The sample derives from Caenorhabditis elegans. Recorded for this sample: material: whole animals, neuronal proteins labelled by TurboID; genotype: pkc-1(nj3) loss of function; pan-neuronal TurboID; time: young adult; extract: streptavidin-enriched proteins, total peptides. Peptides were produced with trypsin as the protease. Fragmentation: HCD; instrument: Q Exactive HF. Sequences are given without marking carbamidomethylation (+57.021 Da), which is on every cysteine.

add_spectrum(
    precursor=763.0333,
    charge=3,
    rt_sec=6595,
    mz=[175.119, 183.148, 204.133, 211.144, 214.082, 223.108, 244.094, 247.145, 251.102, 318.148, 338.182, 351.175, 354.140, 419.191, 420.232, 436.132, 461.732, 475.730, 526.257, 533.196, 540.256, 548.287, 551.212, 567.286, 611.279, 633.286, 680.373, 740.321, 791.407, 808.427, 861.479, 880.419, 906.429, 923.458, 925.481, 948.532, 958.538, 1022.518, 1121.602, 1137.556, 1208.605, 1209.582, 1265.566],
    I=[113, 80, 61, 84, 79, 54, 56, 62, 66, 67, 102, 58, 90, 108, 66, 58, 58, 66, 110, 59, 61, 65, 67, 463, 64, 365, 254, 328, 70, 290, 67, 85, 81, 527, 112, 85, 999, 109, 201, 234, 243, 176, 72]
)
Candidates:
1) [+42.0106]-SSHKEEPLEADVDQLTQYR 0.99
Elemental formula: C97H151N27O37
Explained intensity: 59%
Protein: Cytochrome b-c1 complex subunit 6 (CELE_T27E9.2, O45864)
Location: 2-20
Assignments:
- y1, 175.119
- y2, 338.182
- y4, 567.286
- y5, 680.373
- y6, 808.427
- y7, 923.458
- y8, 1022.518
- y9, 1137.556
- y10, 1208.605
- b3, 354.140
- b5, 611.279
- b6, 740.321
- b7²⁺, 419.191
- b8²⁺, 475.730
- b9²⁺, 540.256
- b11, 1265.566
- b11²⁺, 633.286
- y6-NH3, 791.407
- y7-NH3, 906.429
- internal PL-CO, 183.148
- internal PL, 211.144
- internal DQ, 244.094